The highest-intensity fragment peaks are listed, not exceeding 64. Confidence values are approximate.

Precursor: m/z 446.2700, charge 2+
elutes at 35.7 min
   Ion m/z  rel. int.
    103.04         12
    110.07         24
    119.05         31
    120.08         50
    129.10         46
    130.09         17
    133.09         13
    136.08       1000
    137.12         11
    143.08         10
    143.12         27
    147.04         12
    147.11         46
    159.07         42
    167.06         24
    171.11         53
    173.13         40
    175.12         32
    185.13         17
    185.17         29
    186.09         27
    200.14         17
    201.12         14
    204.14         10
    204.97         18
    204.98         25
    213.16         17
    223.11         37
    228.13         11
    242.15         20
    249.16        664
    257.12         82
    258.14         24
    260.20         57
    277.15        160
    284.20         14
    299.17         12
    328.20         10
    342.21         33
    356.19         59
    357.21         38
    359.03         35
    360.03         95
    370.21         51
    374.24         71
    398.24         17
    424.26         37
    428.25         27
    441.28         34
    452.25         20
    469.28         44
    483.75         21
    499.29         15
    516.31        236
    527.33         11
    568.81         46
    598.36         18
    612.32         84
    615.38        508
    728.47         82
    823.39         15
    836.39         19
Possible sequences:
1) YLVAANLK	confident, 99%
Elemental formula: C42H70N10O11
Explained intensity: 78%
Source protein: DNA topoisomerase 2-binding protein 1 (TOPBP1, Q92547)
Protein positions: 156-163
Measured neutral mass: 890.525 Da
Order taken from the database: none
Fragment ions: 129.10 -> y1-H2O, 130.09 -> y1-NH3, 136.08 -> imm Y, 143.08 -> internal-AA, 143.12 -> internal-VA-CO, 147.11 -> y1, 171.11 -> internal-VA, 185.17 -> internal-LV-CO, 186.09 -> internal-AN, 200.14 -> internal-NL-CO, 213.16 -> internal-LV, 228.13 -> internal-NL, 242.15 -> internal-VAA, 249.16 -> a2, 257.12 -> internal-AAN, 260.20 -> y2, 277.15 -> b2, 284.20 -> internal-LVA, 299.17 -> internal-ANL, 356.19 -> internal-VAAN, 357.21 -> y3-NH3, 370.21 -> internal-AANL, 374.24 -> y3, 428.25 -> y4-NH3, 499.29 -> y5-NH3, 516.31 -> y5, 598.36 -> y6-NH3, 615.38 -> y6, 728.47 -> y7

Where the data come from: The sample was prepared from Homo sapiens. Sample details: strain: HEK293; material: cells; method: SILAC labelling; fraction: 03. The digesting enzyme was trypsin. Fragmentation = HCD.